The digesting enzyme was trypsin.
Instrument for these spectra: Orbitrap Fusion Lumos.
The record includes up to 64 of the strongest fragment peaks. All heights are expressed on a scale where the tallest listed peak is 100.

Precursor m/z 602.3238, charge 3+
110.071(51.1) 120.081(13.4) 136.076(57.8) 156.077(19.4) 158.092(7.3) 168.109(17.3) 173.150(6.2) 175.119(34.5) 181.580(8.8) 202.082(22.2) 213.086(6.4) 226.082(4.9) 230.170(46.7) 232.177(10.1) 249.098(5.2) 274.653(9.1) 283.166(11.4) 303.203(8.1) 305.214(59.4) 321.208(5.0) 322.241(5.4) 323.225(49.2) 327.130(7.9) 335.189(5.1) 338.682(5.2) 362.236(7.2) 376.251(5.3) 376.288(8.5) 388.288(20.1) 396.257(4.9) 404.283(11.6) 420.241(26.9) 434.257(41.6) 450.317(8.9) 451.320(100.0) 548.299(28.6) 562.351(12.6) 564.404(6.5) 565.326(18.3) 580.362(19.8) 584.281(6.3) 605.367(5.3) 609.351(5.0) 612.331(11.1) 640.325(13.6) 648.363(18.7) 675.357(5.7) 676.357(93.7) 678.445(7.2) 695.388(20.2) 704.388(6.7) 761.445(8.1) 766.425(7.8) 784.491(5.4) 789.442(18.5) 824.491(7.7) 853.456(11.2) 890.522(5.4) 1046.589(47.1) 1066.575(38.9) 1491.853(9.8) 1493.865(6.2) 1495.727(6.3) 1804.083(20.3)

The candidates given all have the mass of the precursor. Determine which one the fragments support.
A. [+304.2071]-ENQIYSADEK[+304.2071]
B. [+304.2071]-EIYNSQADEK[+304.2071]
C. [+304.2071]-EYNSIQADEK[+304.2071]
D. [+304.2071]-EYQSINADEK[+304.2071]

Candidate A. In terms of matched b and y ions, the counts are 9 for A, 5 for B, 5 for C and 5 for D.

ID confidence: firm, 99%
Fragment matches: 451.320 is y1, 580.362 is y2, 695.388 is y3, 766.425 is y4, 853.456 is y5, 434.257 is b1, 548.299 is b2, 676.357 is b3, 789.442 is b4, 562.351 is y2-H2O, 648.363 is a3, 761.445 is a4, 136.076 is imm Y, 305.214 is tag ion